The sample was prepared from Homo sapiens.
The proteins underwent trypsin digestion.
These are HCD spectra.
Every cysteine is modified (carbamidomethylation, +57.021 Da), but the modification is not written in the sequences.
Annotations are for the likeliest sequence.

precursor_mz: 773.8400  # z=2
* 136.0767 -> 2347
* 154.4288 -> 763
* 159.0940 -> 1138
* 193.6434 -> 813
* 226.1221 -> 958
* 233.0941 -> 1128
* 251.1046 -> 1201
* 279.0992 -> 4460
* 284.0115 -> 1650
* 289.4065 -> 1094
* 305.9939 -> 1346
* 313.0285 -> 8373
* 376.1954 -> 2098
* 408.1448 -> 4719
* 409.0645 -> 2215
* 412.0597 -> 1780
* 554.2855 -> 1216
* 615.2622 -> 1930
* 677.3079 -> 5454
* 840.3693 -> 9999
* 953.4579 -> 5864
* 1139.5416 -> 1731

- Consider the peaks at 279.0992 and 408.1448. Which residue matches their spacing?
  They sit 129.0456 apart, and that matches glutamate (E) (residue mass 129.0426).

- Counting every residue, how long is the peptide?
  11 residues.

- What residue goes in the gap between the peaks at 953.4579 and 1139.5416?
  A gap of 186.0837 fits tryptophan (W), residue mass 186.0793.

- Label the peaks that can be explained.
  376.1954 -> y3 +SNR, 677.3079 -> y5 +WD, 840.3693 -> y6 +Y, 953.4579 -> y7 +I, 1139.5416 -> y8 +W, 279.0992 -> b2 +YD, 408.1448 -> b3 +E, 251.1046 -> a2, 136.0767 -> Imm-Y, 159.0940 -> Imm-W

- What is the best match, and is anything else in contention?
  {"YDEWIYWDSNR": "confident, 99%"}